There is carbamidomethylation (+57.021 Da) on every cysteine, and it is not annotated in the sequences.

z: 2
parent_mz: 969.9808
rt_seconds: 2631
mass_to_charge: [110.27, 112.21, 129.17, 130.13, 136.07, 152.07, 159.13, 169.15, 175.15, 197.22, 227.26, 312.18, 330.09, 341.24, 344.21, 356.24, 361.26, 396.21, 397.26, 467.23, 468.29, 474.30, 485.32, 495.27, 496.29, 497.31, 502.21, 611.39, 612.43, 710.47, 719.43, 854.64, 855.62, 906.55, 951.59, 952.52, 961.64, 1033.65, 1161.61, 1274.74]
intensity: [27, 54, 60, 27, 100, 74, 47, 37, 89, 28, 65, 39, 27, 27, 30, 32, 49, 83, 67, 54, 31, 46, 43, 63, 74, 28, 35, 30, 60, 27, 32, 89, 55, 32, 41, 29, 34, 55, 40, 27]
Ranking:
1) SREEYLQSQVNMLWR, probability 99%
Modifications: none; Molecular formula: C84H131N25O26S; Calculated mass: 1937.9418 Da; Backbone bonds with an ion: 8 of 14; Organism: Escherichia coli; Precursor neutral mass: 1937.947 Da
Assignments:
136.07,imm Y
159.13,imm W
175.15,y1
344.21,y2-NH3
356.24,b3-NH3
361.26,y2
474.30,y3
485.32,b4-NH3
502.21,b4
710.47,y11-H2O 2+
719.43,y5
906.55,b7
1033.65,y8
1161.61,y9
1274.74,y10

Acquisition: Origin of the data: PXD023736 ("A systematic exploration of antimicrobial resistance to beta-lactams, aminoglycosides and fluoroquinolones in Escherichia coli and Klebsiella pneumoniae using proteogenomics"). The material is from Escherichia coli. The sample: material: cell pellet; medium: Mueller-Hinton II broth; time: overnight culture. Protease: trypsin. Recorded with HCD fragmentation (instrument: Orbitrap Fusion Lumos). MS2 resolution: low (0.5 m/z tolerance).